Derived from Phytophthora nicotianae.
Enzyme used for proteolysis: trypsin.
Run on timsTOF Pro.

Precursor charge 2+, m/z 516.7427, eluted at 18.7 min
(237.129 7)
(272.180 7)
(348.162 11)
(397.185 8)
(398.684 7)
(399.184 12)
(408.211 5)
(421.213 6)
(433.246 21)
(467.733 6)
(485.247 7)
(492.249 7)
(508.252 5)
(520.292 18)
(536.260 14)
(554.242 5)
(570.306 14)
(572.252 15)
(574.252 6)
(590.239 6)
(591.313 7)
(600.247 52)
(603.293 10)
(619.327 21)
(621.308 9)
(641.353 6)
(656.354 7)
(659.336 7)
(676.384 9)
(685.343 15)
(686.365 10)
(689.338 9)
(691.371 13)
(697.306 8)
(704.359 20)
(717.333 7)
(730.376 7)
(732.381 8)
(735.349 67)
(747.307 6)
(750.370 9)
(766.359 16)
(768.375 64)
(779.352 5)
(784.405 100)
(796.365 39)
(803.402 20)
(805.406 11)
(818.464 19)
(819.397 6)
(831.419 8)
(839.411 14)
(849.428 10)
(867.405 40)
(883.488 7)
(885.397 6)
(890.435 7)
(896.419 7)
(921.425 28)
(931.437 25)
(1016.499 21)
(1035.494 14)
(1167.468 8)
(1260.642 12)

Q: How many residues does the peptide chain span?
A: The peptide has 9 residues.

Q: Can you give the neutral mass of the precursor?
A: The expression (m/z − 1.00728) × 2 evaluates to 1031.471 Da.

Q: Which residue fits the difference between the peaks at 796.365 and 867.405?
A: A residue mass of 71.037, that of alanine (A), matches the observed gap of 71.040.

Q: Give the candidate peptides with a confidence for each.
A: TM[+15.9949]VDHPVAF
Certainty: confident
Competing matches: none

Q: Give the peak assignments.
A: 433.246: y4, 570.306: y5, 685.343: y6, 784.405: y7, 931.437: y8, 348.162: b3, 600.247: b5, 697.306: b6, 796.365: b7, 398.684: b7++, 867.405: b8, 572.252: a5, 768.375: a7, 839.411: a8

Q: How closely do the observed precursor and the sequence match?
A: The m/z calculates to 516.7446, so the error is -3.6 ppm.

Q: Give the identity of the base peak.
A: The peak at m/z 784.405 comes from y7, that is, the last 7 residues (VDHPVAF), charge 1+.

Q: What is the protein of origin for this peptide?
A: Clathrin heavy chain (L915_08423, W2GVQ7), residues 1393 to 1401 (other genes whose proteins hold it: 1).

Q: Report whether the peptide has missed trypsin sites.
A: No.